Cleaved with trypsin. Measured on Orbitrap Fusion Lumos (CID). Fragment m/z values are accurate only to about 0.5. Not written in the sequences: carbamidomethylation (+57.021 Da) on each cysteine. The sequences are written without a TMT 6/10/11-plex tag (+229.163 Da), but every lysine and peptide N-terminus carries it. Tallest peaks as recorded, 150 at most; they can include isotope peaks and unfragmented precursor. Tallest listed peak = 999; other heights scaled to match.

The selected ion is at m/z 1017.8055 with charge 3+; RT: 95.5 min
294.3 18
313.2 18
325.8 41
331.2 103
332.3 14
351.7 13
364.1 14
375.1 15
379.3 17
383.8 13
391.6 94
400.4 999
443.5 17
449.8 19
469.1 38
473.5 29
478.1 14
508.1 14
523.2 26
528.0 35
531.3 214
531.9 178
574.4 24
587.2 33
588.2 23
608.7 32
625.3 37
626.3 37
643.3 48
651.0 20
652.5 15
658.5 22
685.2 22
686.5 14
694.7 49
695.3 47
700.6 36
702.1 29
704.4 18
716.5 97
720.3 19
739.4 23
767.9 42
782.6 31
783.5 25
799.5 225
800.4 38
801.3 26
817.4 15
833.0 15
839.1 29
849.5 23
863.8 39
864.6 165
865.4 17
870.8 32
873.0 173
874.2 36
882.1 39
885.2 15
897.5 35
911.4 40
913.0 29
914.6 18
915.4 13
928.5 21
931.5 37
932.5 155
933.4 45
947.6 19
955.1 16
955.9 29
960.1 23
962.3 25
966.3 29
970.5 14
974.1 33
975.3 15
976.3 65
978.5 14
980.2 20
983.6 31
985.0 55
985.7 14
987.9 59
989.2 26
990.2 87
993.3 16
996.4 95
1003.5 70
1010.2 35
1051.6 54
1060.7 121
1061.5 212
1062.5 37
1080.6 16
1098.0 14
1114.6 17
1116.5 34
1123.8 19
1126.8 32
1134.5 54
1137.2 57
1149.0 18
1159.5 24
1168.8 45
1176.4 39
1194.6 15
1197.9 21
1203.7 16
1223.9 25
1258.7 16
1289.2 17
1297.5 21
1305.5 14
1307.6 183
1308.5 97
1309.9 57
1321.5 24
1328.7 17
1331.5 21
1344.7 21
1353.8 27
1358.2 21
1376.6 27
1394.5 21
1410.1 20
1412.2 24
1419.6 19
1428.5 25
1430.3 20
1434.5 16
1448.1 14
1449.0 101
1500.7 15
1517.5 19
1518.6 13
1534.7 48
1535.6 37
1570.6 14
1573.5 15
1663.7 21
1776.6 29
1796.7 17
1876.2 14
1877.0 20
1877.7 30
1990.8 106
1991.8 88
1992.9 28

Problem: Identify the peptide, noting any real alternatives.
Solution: EVEETDEMDQVELVDFDPNQERR
Conf.: 99%
Lower-ranked matches: -

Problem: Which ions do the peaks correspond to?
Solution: y2 331.2, y6 799.5, y6++ 400.4, y9 1176.4, y14++ 873.0, y19++ 1168.8, y21++ 1297.5, b4 716.5, b6 932.5, b9 1307.6, b11 1534.7, b11++ 767.9, b12 1663.7, y8++ or b7++ 531.3, y16++ or b15++ 996.4, y17++ or b16-H2O++ 1060.7, y8 or b7 1061.5, b15 or y16 1990.8, y6 13C 800.4, b6 13C 933.4, b9 13C 1308.5, b11 13C 1535.6

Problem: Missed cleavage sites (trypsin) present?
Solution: 1 in total, after R22.